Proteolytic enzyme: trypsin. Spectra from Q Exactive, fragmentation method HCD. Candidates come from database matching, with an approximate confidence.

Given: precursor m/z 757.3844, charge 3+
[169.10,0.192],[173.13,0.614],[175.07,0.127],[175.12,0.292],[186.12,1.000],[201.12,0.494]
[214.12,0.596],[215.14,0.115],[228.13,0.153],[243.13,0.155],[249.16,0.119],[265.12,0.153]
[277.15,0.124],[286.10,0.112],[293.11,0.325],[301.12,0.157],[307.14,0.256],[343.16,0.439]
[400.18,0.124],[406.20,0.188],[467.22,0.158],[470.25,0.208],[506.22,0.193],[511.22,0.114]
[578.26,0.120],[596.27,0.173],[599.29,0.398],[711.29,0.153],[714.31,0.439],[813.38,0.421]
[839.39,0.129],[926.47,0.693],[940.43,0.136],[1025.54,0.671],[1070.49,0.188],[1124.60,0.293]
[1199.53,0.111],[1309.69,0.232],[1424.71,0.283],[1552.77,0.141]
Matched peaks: 175.12 = y1+ | 470.25 = y4+ | 599.29 = y5+ | 714.31 = y6+ | 813.38 = y7+ | 926.47 = y8+ | 1025.54 = y9+ | 1124.60 = y10+ | 1309.69 = y12+ | 1424.71 = y13+ | 1552.77 = y14+ | 214.12 = b2+ | 343.16 = b3+ | 506.22 = b4+ | 186.12 = a2+ | 228.13 = internal VQ | 249.16 = internal YI-CO | 265.12 = internal EY-CO | 277.15 = internal YI | 293.11 = internal EY | 301.12 = internal QDG | 400.18 = internal VQDG
Peptide call: NVEYIVQDGQVVLVDEHTGR
How sure: 99%
Modified residues: none | Formula: C98H156N28O34 | Calculated mass: 2269.1339 Da | Precursor mass error: -1.1 ppm | Bond coverage: 14 of 19 | Precursor neutral mass: 2269.131 Da